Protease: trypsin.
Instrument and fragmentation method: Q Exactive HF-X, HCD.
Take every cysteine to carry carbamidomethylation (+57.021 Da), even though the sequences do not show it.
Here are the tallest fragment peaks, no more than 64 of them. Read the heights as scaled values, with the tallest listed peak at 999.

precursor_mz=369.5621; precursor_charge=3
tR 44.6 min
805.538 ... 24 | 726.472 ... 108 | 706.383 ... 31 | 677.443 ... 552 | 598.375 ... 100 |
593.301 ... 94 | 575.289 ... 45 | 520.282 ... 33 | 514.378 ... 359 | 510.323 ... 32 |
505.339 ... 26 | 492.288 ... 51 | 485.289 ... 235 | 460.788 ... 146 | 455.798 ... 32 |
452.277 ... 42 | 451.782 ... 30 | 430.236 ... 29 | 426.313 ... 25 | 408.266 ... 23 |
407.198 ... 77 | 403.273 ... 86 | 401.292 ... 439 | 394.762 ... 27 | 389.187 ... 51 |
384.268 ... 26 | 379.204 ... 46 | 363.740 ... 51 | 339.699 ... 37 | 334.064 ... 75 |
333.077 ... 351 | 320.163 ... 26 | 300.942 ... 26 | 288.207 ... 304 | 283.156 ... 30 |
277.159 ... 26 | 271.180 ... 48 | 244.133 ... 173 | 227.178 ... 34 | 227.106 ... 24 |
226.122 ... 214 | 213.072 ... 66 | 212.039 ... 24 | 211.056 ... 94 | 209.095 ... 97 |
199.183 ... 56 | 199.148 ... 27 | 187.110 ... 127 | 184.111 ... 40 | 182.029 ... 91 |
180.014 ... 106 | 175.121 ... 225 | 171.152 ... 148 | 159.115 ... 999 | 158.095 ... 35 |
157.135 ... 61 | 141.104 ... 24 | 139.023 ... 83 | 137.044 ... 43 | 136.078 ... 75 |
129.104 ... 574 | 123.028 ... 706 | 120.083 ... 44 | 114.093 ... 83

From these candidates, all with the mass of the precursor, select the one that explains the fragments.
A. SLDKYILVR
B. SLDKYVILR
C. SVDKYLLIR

Answer: C
Matches (b and y ions) = 2 for A, 5 for B and 13 for C.

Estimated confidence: 99%
Interpreted peaks: 175.121 is y1, 288.207 is y2, 401.292 is y3, 514.378 is y4, 677.443 is y5, 805.538 is y6, 403.273 is y6++, 460.788 is y7++, 510.323 is y8++, 187.110 is b2, 430.236 is b4, 593.301 is b5, 706.383 is b6, 158.095 is y1-NH3, 271.180 is y2-NH3, 384.268 is y3-NH3, 394.762 is y6-NH3++, 451.782 is y7-H2O++, 452.277 is y7-NH3++, 575.289 is b5-H2O, 159.115 is a2, 199.183 is int. LL-CO, 227.178 is int. LL, 244.133 is int. DK, 277.159 is int. YL, 407.198 is int. DKY, 520.282 is int. DKYL, 136.078 is imm. Y